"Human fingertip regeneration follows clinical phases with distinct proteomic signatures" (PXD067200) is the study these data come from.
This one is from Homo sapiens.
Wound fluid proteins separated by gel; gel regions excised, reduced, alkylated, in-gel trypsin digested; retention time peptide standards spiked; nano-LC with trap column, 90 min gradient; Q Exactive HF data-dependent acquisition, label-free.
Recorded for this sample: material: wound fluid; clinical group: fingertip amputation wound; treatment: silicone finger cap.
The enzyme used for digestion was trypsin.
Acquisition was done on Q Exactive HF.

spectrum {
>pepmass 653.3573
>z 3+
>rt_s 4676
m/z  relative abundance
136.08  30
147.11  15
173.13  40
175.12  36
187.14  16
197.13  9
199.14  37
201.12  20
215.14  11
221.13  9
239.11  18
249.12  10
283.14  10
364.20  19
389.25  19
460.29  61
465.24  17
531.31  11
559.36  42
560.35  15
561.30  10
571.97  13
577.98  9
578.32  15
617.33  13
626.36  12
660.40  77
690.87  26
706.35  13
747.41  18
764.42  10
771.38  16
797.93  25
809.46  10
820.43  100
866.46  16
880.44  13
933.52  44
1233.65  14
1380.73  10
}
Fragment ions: 175.12 y1+ +R, 389.25 y3+ +TL, 460.29 y4+ +A, 559.36 y5+ +V, 660.40 y6+ +T, 820.43 y7+ +C[Carbamidomethyl], 933.52 y8+ +L, 531.31 y9++ +K, 1233.65 y11+ +GD, 617.33 y11++, 1380.73 y12+ +F, 690.87 y12++, 747.41 y13++ +L, 797.93 y14++ +T, 866.46 y15++ +H, 577.98 y15+++, 364.20 b3+ +[Delta:H(2)C(2)]-SLH, 465.24 b4+ +T, 578.32 b5+ +L, 561.30 b10-NH3++, 199.14 a2+, 173.13 TV-CO internal, 187.14 TL-CO internal, 197.13 TL-H2O internal, 201.12 TV internal, 215.14 TL internal, 239.11 HT internal
Shortlist: {"[Delta:H(2)C(2)]-SLHTLFGDKLC[Carbamidomethyl]TVATLR": "85%"}
Modified residues: an acetaldehyde adduct on the N-terminus and carbamidomethylation on C11 | Share of listed intensity explained: 81% | Backbone bonds with an ion: 13 of 16 | Species: Homo sapiens | Precursor neutral mass: 1957.050 Da | Residues the ladder does not order: S1-L2, G7-D8, T15-L16